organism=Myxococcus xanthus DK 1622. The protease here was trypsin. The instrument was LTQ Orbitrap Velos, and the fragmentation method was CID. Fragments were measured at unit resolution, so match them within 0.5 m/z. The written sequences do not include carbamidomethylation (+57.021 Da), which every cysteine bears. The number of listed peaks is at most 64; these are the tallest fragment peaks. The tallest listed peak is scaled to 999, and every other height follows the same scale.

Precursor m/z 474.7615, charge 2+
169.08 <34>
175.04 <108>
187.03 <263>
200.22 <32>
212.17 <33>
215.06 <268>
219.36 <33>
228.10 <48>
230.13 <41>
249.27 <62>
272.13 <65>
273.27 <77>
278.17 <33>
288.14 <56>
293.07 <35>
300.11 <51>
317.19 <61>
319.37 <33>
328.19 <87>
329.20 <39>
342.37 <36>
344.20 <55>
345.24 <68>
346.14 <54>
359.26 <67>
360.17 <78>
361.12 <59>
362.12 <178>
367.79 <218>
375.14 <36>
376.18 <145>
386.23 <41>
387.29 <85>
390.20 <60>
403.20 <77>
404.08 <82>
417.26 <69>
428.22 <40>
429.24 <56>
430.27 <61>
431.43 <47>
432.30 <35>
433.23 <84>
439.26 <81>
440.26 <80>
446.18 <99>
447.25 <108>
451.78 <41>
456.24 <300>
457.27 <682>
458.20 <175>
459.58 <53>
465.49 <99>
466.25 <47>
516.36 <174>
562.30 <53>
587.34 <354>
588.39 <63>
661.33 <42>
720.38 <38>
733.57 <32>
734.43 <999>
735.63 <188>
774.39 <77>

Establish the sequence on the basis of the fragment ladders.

Precursor record: m/z 474.7615 | charge 2+ | neutral mass 947.508 Da.

Here is the y series, read from the C-terminus and starting from water plus a proton (19.018):
y1 175.04: +156.02 = R
y2 288.14: +113.10 = L/I
y3 387.29: +99.15 = V
y4 516.36: +129.07 = E
y5 587.34: +70.98 = A
y6 734.43: +147.09 = F
Intact peptide (MH+) less the final y ion: 214.09 = a gap that could be D + V, or L/I + T

b series, read from the N-terminus, starting from a proton (1.007):
b2 215.06: +214.05 = a gap that could be D + V, or L/I + T
b3 362.12: +147.06 = F
b4 433.23: +71.11 = A
b5 562.30: +129.07 = E
b6 661.33: +99.03 = V
b7 774.39: +113.06 = L/I
Beyond the last b ion, up to the whole peptide (MH+, less water): 156.12 = R

What the steps support is <214.05>FAEVLR; they leave the rest open. L = Leu or Ile.

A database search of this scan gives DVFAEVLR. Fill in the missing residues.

The gap of 214.05 is DV, calculated 214.095.
The peptide's calculated mass is 947.508 Da.

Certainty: 0.99
Fragment assignments:
734.43  y6
587.34  y5
215.06  b2
187.03  a2
367.79  y6 2+
735.63  y6 iso1
362.12  b3
516.36  y4
175.04  y1
387.29  y3
433.23  b4
774.39  b7
588.39  y5 iso1
288.14  y2
344.20  b3-H2O
562.30  b5
661.33  b6